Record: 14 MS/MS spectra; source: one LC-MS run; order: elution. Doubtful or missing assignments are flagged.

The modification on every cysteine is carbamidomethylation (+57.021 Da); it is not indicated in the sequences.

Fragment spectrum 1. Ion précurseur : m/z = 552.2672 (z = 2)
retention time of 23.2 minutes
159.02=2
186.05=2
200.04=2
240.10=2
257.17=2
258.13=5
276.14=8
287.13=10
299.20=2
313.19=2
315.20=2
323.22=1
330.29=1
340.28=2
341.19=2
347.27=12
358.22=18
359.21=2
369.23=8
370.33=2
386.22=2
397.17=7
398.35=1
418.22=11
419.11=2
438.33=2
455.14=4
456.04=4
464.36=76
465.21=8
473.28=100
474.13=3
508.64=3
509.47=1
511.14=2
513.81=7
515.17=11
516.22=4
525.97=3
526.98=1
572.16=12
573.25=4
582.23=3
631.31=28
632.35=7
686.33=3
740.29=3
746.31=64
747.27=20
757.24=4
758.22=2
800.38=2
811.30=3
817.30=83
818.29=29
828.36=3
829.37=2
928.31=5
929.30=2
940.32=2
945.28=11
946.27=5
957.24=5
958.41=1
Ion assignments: [(159.02, "b2"), (276.14, "y2"), (287.13, "b3"), (341.19, "b4-NH3"), (347.27, "y3"), (358.22, "b4"), (359.21, "b4 isotope"), (418.22, "y4"), (419.11, "y4 isotope"), (455.14, "b5-H2O"), (464.36, "y9-H2O^2"), (473.28, "b5 or y9^2"), (515.17, "y5-NH3"), (516.22, "y5-NH3 isotope"), (572.16, "b6"), (573.25, "b6 isotope"), (631.31, "y6"), (632.35, "y6 isotope"), (686.33, "b7"), (740.29, "b8-NH3"), (746.31, "y7"), (747.27, "y7 isotope"), (757.24, "b8"), (758.22, "b8 isotope"), (811.30, "b9-NH3"), (817.30, "y8"), (818.29, "y8 isotope"), (828.36, "b9"), (829.37, "b9 isotope"), (945.28, "y9"), (946.27, "y9 isotope"), (957.24, "b10"), (958.41, "b10 isotope")]
Assignment: SAQADVNAAEK
Conf.: 99%
Not ruled out: none close
Order not fixed by the main ion series: S1-A2

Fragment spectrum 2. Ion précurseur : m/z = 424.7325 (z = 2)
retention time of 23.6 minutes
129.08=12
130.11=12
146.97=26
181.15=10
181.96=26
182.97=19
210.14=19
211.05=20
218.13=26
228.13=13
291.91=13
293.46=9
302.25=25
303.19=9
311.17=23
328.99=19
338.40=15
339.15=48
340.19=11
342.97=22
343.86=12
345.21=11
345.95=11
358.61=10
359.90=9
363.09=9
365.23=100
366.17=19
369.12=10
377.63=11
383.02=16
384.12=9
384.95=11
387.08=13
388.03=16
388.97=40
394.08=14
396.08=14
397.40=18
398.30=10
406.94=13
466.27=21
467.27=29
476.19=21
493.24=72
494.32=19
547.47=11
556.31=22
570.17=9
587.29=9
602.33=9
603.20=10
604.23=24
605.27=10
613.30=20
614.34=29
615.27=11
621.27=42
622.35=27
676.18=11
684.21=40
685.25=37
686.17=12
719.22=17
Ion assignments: [(129.08, "y1-H2O"), (210.14, "b2-H2O"), (211.05, "b2-NH3"), (218.13, "y2"), (228.13, "b2"), (339.15, "b3-NH3"), (365.23, "y3"), (366.17, "y3 isotope"), (476.19, "y4-NH3"), (493.24, "y4"), (494.32, "y4 isotope"), (604.23, "y5-NH3"), (605.27, "y5-NH3 isotope"), (613.30, "b5-H2O"), (621.27, "y5")]
Assignment: QVQQFAK
Conf.: 90%
Not ruled out: none close
Order not fixed by the main ion series: Q1-V2, A6-K7

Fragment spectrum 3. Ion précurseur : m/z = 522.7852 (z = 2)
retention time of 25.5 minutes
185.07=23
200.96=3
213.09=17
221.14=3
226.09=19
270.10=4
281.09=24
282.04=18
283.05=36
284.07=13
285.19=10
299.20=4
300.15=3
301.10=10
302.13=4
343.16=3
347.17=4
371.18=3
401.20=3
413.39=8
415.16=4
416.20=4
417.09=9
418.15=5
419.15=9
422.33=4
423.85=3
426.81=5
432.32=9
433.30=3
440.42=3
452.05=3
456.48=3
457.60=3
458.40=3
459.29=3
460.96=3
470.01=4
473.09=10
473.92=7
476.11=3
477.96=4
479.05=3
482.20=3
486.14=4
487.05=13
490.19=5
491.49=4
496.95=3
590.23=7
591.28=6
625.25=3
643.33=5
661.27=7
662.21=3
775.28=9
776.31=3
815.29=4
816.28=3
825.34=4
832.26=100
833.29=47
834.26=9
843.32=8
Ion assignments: [(185.07, "a2"), (213.09, "b2"), (270.10, "b3"), (347.17, "y3"), (417.09, "y8^2"), (473.09, "y9^2"), (476.11, "y4"), (590.23, "y5"), (643.33, "y6-H2O"), (661.27, "y6"), (662.21, "y6 isotope"), (775.28, "y7"), (776.31, "y7 isotope"), (815.29, "y8-NH3"), (832.26, "y8"), (833.29, "y8 isotope")]
Assignment: VIGNANETVK
Conf.: 98%
Not ruled out: none close
Order not fixed by the main ion series: T8-K10

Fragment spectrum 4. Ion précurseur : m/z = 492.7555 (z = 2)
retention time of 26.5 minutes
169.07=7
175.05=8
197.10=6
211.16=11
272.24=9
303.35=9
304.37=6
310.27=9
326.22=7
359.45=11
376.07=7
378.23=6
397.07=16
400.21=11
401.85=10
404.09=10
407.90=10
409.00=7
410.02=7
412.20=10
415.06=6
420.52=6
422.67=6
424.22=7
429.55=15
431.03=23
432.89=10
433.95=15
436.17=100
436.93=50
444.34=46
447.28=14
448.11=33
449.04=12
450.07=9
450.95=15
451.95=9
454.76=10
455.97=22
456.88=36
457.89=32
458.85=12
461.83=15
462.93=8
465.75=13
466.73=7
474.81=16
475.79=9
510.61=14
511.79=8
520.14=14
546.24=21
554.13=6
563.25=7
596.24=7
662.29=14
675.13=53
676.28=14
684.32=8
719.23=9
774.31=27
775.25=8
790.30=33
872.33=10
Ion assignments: [(175.05, "y1"), (211.16, "b2"), (310.27, "b3"), (431.03, "y3"), (436.17, "y7^2"), (546.24, "y4"), (554.13, "b5"), (675.13, "y5"), (676.28, "y5 isotope"), (774.31, "y6"), (775.25, "y6 isotope")]
Assignment: LPVEDQQR
Conf.: 98%
Not ruled out: none close
Order not fixed by the main ion series: none

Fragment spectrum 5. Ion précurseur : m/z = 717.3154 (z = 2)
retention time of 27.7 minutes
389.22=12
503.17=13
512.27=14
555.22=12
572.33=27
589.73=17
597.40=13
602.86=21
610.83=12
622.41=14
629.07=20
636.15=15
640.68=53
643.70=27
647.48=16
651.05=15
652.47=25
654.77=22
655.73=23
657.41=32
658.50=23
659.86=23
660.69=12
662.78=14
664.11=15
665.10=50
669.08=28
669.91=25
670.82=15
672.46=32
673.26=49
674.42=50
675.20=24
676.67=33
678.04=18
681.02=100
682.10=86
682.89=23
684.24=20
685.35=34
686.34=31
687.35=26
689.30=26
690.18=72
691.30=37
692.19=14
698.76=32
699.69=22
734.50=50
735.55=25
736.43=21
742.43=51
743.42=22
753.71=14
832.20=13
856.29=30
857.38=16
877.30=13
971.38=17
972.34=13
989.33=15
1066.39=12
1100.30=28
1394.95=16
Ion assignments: [(389.22, "y3"), (742.43, "y6"), (743.42, "y6 isotope"), (856.29, "y7"), (857.38, "y7 isotope"), (971.38, "y8"), (972.34, "y8 isotope"), (1100.30, "y9")]
Assignment: SM[+15.9949]VEDNPQQVDR
Conf.: 90%
Not ruled out: none close
Order not fixed by the main ion series: S1-V3, P7-Q9, V10-R12

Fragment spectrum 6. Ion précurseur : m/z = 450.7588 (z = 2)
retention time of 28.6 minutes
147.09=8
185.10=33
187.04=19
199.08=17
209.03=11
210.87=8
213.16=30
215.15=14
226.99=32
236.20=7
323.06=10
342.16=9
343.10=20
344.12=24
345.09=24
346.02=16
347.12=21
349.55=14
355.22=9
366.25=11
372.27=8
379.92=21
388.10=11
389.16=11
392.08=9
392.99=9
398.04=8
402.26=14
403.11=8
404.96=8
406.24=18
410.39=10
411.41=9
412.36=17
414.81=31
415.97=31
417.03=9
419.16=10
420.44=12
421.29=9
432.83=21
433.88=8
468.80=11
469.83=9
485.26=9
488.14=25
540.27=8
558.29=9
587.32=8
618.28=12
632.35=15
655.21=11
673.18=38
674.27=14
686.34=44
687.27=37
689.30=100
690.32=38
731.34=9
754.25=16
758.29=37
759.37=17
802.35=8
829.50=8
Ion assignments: [(147.09, "y1"), (343.10, "b4"), (344.12, "y6^2"), (540.27, "y5-H2O"), (558.29, "y5"), (655.21, "b7"), (687.27, "y6"), (754.25, "b8"), (758.29, "y7"), (759.37, "y7 isotope"), (829.50, "y8")]
Assignment: AAAEQLAVK
Conf.: 85%
Not ruled out: none close
Order not fixed by the main ion series: Q5-A7

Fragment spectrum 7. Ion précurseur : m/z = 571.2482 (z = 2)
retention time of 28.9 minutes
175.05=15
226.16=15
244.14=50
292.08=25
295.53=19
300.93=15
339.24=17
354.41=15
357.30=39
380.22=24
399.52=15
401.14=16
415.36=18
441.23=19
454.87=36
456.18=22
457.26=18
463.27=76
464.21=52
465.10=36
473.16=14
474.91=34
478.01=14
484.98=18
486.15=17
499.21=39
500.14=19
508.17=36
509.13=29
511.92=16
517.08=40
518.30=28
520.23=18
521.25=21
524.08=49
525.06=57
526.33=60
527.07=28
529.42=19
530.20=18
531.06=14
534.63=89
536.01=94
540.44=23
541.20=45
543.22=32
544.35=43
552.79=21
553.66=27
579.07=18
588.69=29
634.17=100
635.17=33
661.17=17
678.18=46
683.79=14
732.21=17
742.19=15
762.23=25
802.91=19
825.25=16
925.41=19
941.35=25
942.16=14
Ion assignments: [(175.05, "y1"), (380.22, "b3"), (463.27, "y7^2"), (508.17, "b4"), (579.07, "b5"), (634.17, "y5"), (635.17, "y5 isotope"), (661.17, "b6-NH3"), (678.18, "b6"), (762.23, "y6"), (925.41, "y7")]
Assignment: SEYQAVCER
Conf.: 80%
Not ruled out: none close

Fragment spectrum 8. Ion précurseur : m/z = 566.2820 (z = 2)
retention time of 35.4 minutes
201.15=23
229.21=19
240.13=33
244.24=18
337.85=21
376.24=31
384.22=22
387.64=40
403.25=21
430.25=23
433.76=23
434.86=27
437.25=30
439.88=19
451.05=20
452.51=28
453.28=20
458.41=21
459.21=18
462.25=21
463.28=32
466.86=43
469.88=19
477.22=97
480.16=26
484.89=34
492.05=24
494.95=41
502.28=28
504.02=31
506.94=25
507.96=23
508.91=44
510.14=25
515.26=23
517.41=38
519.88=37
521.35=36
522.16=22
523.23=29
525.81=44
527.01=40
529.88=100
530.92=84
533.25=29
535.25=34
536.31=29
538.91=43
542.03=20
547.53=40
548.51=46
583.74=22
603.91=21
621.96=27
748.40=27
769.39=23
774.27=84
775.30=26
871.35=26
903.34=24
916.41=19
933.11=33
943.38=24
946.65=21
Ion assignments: [(201.15, "a2"), (229.21, "b2"), (376.24, "y3"), (387.64, "y7^2"), (437.25, "b4-H2O"), (452.51, "y8^2"), (477.22, "y4"), (542.03, "b5"), (774.27, "y7"), (775.30, "y7 isotope"), (903.34, "y8")]
Assignment: LDEPSITSNR
Conf.: 80%
Not ruled out: none close

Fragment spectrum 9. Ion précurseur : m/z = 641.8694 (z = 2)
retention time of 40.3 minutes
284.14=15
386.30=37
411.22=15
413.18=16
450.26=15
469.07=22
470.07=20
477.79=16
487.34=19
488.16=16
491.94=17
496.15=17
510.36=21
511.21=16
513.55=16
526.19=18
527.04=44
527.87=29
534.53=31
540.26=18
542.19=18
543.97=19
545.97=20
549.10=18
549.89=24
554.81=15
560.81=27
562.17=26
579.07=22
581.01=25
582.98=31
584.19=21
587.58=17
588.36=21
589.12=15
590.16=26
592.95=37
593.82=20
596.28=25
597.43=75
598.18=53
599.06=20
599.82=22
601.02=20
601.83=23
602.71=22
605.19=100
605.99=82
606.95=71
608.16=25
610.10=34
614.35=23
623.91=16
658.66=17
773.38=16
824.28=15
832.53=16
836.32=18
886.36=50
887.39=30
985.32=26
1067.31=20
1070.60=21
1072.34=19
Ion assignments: [(284.14, "b3"), (386.30, "y4"), (487.34, "y5"), (886.36, "y9"), (887.39, "y9 isotope"), (1070.60, "y11")]
Assignment: IVAINEGVTPAAK
Conf.: 45%
Not ruled out: none close

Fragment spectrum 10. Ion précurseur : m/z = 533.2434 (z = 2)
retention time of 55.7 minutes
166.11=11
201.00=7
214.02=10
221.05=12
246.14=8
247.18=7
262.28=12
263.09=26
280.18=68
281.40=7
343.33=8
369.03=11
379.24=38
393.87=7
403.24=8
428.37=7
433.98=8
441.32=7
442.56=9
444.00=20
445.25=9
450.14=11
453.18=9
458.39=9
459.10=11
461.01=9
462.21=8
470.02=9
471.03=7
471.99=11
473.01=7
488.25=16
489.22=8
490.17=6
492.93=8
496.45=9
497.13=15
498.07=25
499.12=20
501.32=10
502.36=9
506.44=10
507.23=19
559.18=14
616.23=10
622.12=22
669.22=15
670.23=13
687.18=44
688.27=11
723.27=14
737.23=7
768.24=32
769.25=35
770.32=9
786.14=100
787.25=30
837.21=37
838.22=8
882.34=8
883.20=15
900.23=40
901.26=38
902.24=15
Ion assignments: none
Assignment: none found

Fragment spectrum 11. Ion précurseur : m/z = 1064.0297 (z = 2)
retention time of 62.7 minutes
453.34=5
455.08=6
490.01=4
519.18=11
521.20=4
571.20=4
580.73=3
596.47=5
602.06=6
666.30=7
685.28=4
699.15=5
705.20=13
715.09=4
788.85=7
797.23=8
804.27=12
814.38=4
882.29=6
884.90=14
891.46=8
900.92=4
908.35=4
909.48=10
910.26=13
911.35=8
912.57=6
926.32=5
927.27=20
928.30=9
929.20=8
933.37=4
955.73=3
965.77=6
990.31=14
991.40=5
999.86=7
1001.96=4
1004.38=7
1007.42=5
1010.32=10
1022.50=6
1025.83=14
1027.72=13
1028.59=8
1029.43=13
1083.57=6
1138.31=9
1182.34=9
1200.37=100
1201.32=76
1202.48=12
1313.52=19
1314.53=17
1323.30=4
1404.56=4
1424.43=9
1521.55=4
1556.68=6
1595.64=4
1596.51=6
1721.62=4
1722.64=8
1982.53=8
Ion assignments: [(519.18, "y4"), (571.20, "b6"), (685.28, "b7"), (705.20, "y6"), (797.23, "b8-NH3"), (804.27, "y7"), (891.46, "y17-H2O^2"), (910.26, "b9-NH3"), (911.35, "b9-NH3 isotope"), (927.27, "b9"), (928.30, "b9 isotope"), (933.37, "y8"), (990.31, "y9"), (991.40, "y9 isotope"), (1007.42, "b10-NH3"), (1200.37, "y11"), (1201.32, "y11 isotope"), (1313.52, "y12"), (1314.53, "y12 isotope"), (1404.56, "b14-H2O"), (1556.68, "y14"), (1595.64, "y15-H2O"), (1721.62, "b17")]
Assignment: VIDDAGNELPLGEVGELCVK
Conf.: 99%
Not ruled out: none close
Order not fixed by the main ion series: V1-G6, P10-L11, G15-E16, C18-K20

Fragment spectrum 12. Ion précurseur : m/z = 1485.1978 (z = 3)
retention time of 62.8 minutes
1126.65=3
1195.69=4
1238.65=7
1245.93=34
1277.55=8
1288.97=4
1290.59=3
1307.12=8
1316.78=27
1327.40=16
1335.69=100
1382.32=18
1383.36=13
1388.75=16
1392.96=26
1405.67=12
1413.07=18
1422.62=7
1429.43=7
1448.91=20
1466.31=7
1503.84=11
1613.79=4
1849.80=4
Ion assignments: none
Assignment: none found

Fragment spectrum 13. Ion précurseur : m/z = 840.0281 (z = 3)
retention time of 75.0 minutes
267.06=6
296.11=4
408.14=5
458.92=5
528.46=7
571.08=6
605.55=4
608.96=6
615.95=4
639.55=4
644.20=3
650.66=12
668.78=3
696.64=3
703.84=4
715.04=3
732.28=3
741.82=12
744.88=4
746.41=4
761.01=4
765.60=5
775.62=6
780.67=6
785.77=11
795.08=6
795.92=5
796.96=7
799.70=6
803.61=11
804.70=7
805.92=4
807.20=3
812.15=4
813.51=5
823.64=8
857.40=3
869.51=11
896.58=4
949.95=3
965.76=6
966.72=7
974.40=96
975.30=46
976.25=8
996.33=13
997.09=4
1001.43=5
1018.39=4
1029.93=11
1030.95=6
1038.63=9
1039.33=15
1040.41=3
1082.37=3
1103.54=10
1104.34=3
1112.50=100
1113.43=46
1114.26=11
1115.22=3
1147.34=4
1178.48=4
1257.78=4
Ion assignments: [(267.06, "a2"), (571.08, "b4"), (785.77, "y19^3"), (869.51, "y14^2"), (896.58, "b7"), (974.40, "y16^2"), (1029.93, "y17-H2O^2"), (1039.33, "y17^2"), (1103.54, "y18-H2O^2"), (1112.50, "y18^2")]
Assignment: YMFEPLDTEFGAYFMNYHSR
Conf.: 90%
Not ruled out: none close
Order not fixed by the main ion series: P5-L6, T8-R20

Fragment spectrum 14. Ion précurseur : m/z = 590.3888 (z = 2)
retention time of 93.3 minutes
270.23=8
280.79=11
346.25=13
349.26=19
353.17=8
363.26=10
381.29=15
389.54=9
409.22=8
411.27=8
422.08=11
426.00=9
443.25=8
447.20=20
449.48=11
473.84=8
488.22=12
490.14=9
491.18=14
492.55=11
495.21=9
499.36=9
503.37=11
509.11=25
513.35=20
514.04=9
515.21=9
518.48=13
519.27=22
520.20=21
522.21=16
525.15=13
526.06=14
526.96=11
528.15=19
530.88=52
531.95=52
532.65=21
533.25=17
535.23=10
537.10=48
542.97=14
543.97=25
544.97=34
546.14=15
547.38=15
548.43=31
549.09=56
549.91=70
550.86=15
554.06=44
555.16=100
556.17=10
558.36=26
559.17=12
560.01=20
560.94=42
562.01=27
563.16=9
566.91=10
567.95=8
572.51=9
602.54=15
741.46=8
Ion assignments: none
Assignment: none found

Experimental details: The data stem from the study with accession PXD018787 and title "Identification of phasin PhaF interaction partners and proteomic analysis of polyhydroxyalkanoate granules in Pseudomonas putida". This sample is of Pseudomonas putida KT2440 origin. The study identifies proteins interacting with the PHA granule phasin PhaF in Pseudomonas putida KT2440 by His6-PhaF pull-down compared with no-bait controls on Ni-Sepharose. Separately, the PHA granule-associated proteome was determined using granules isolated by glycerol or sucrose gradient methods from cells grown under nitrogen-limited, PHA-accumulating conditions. Proteins were cut into peptides with trypsin. Spectra were acquired by CID fragmentation; the instrument was LTQ Orbitrap Velos. Low-resolution MS/MS; allow 0.5 m/z on fragment masses.